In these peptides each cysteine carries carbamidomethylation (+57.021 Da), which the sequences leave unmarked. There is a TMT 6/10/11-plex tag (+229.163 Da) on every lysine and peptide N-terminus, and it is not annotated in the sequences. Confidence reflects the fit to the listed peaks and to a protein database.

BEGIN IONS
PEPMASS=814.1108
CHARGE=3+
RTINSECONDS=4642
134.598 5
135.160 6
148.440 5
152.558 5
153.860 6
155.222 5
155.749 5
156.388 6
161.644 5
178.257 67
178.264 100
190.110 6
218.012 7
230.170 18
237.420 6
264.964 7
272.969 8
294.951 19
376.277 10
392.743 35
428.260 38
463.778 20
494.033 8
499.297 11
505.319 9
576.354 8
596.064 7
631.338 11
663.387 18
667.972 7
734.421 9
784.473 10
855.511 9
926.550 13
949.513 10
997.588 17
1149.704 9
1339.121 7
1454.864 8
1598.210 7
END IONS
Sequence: SPISVAAAAIYM[+15.9949]ASQASAEK (near certain, 99%)
Chemical formula: C101[13C]8H180N24[15N]2O34S
Monoisotopic mass: 2439.3085 Da
Precursor error: +0.8 ppm
Precursor neutral mass: 2439.311 Da
Peak identities:
ion	m/z
y1	376.277
y2	505.319
y3	576.354
y4	663.387
y5	734.421
y7	949.513
b6	784.473
b7	855.511
b8	926.550
b9	997.588
cleaved tag	230.170

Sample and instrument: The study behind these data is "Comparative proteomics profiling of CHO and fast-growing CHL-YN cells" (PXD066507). organism=Cricetulus griseus. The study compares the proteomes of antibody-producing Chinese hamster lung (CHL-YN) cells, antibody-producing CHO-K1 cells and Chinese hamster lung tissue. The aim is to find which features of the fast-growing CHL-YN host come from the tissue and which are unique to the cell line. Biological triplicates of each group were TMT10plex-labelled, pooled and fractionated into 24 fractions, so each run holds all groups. Experimental condition: tmt channels: CHO-K1-IgG cells, CHL-YN-IgG cells, lung tissue (triplicates); fraction: 23. Protease for the digest: trypsin. Acquired on Orbitrap Fusion Lumos with HCD.